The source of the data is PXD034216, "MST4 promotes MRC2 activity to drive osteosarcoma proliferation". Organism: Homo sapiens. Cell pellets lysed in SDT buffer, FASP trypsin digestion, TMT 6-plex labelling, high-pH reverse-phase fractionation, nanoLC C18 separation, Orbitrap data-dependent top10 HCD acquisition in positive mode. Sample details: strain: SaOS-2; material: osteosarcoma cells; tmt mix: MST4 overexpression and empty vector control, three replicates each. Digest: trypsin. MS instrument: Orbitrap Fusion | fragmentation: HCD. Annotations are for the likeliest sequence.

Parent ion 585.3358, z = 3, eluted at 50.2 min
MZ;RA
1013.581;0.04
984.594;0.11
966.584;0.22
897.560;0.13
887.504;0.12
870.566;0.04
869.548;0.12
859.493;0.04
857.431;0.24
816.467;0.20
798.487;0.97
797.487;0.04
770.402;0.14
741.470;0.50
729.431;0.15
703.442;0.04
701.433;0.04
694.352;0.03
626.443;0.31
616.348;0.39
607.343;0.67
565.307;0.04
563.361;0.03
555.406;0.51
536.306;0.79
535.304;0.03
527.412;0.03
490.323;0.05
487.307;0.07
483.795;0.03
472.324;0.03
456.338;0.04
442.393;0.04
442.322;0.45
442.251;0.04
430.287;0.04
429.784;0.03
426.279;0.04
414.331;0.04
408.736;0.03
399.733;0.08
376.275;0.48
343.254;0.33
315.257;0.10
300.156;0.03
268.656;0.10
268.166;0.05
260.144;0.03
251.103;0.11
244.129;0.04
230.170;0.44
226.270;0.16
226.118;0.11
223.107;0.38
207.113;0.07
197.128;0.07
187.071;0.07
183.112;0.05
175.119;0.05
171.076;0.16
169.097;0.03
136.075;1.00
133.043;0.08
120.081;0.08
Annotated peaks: [(376.28, "y1 +K(tmt)"), (536.31, "y2 +C(cam)"), (268.66, "y2++"), (607.34, "y3 +A"), (770.40, "y4 +Y"), (857.43, "y5 +S"), (343.25, "b1 +(tmt)-L"), (442.32, "b2 +V"), (555.41, "b3 +L"), (626.44, "b4 +A"), (741.47, "b5 +D"), (798.49, "b6 +G"), (897.56, "b7 +V"), (984.59, "b8 +S"), (260.14, "y2-NH3++"), (966.58, "b8-H2O"), (315.26, "a1"), (414.33, "a2"), (527.41, "a3"), (187.07, "int AD"), (223.11, "int SY-CO"), (226.12, "int GVS-H2O"), (244.13, "int GVS"), (251.10, "int SY"), (300.16, "int LAD"), (133.04, "imm(C(cam))"), (136.08, "imm(Y)"), (230.17, "intact tag")]
Candidate peptides:
1. (tmt)-LVLADGVSYAC(cam)K(tmt) (prob. 0.99)
Modified residues: a TMT 6/10/11-plex tag on the N-terminus, carbamidomethylation on C11 and a TMT 6/10/11-plex tag on K12
Calculated mass: 1752.9850 Da
Intensity explained: 76%
Organism: Homo sapiens